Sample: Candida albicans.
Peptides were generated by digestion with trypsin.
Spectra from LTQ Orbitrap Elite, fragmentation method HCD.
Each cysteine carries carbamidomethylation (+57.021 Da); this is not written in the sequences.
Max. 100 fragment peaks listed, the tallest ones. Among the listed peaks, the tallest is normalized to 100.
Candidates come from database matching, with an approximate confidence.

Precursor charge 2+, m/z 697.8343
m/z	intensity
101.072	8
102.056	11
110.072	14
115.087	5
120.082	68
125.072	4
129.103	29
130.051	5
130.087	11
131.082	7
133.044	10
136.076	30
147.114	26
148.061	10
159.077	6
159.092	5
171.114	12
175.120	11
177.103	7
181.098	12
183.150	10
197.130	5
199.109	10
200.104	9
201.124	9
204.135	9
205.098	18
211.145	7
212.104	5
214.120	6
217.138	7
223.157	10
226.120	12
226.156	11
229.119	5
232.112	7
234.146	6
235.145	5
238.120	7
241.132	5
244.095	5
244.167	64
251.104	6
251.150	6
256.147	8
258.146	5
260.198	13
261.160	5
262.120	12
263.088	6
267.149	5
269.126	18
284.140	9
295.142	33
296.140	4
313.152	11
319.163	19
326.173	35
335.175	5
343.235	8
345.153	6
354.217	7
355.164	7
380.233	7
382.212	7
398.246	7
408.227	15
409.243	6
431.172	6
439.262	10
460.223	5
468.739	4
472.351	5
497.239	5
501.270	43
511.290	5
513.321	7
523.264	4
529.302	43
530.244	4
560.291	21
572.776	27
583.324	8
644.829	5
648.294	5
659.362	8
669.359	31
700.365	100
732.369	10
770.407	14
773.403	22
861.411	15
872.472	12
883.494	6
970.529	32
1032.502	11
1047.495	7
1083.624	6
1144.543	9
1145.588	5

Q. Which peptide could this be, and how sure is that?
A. {"FGGTCVNVGCVPK": "99%"}

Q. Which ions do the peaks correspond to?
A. 147.114 [y1+], 244.167 [y2+], 343.235 [y3+], 560.291 [y5+], 659.362 [y6+], 773.403 [y7+], 872.472 [y8+], 1032.502 [y9+], 205.098 [b2+], 262.120 [b3+], 129.103 [y1-H2O+], 130.087 [y1-NH3+], 226.156 [y2-H2O+], 177.103 [a2+], 431.172 [int NVGC], 120.082 [imm(F)], 133.044 [imm(C(cam))]